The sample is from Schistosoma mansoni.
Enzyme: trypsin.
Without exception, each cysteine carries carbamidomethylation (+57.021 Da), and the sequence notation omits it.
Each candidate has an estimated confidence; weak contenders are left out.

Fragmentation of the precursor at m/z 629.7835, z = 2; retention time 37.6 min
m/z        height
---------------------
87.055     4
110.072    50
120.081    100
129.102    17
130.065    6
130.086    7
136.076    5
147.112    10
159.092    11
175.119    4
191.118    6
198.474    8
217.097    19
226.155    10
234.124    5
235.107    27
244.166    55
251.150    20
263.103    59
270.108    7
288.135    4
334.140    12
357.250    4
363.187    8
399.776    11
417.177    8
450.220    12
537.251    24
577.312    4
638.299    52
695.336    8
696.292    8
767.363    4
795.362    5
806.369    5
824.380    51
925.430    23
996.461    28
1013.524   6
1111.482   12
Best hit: FDATWTSSSEK
P(correct): 0.99
Theoretical neutral mass: 1257.5513 Da | Mass error: +0.9 ppm | Share of listed intensity explained: 65% | Cleavages seen: 9 of 10 | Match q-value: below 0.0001 | Neutral mass: 1257.552 Da | Order taken from the database: S9-E10
Peak assignments: {"Imm-F": 120.081, "y1-H2O": 129.102, "y1-NH3": 130.086, "y1": 147.112, "Imm-W": 159.092, "a2": 235.107, "b2": 263.103, "internal TW": 288.135, "b3": 334.140, "y3": 363.187, "b4-H2O": 417.177, "y4": 450.220, "y5": 537.251, "y6": 638.299, "y7-H2O": 806.369, "y7": 824.380, "y8": 925.430, "y9": 996.461, "y10": 1111.482}